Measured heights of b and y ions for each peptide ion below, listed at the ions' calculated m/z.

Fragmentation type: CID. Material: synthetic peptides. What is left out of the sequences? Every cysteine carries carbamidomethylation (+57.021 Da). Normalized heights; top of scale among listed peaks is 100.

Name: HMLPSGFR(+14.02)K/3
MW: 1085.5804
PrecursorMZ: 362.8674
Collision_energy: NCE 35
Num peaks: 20
147.113 4 y1
232.653 10 y3(2+)
240.125 13 b4(2+)
261.163 59 y4(2+)
269.107 52 b2
283.641 7 b5(2+)
304.679 4 y5(2+)
317.230 8 y2
353.206 85 y6(2+)
382.191 100 b3
409.748 48 y7(2+)
464.298 21 y3
470.745 22 b8(2+)
475.268 33 y8(2+)
479.243 1 b4
521.319 66 y4
566.276 4 b5
608.352 36 y5
623.297 4 b6
705.404 17 y6

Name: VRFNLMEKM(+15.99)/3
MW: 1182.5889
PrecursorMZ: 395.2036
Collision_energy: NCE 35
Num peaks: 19
128.592 2 b2(2+)
166.053 4 y1
212.099 2 y3(2+)
256.177 4 b2
259.148 4 b4(2+)
277.619 30 y4(2+)
294.148 21 y2
315.690 54 b5(2+)
334.161 20 y5(2+)
381.210 45 b6(2+)
423.191 100 y3
445.731 1 b7(2+)
464.717 6 y7(2+)
509.779 4 b8(2+)
517.288 26 b4
542.768 2 y8(2+)
554.231 71 y4
630.372 44 b5
890.455 2 b7

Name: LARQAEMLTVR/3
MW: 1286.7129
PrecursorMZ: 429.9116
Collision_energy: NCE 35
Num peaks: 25
175.119 4 y1
185.128 4 b2
188.121 1 y3(2+)
244.663 18 y4(2+)
270.666 5 b5(2+)
274.187 16 y2
310.183 20 y5(2+)
335.188 60 b6(2+)
341.230 5 b3
374.705 1 y6(2+)
375.235 100 y3
400.708 75 b7(2+)
410.223 7 y7(2+)
457.250 38 b8(2+)
469.288 4 b4
488.319 74 y4
507.774 14 b9(2+)
540.325 10 b5
552.303 16 y9(2+)
557.308 4 b10(2+)
587.822 14 y10(2+)
619.360 52 y5
669.368 35 b6
748.402 4 y6
800.408 20 b7

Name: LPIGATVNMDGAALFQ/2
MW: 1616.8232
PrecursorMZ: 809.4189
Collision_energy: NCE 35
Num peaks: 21
294.145 46 y2
324.228 2 b3
407.229 16 y3
452.287 3 b5
478.266 11 y4
606.325 70 y6
652.403 44 b7
721.352 10 y7
766.446 21 b8
852.392 8 y8
897.486 7 b9
966.435 33 y9
1012.513 8 b10
1065.503 3 y10
1069.535 2 b11
1140.572 26 b12
1166.551 5 y11
1211.609 51 b13
1294.610 5 y13
1324.693 100 b14
1471.761 43 b15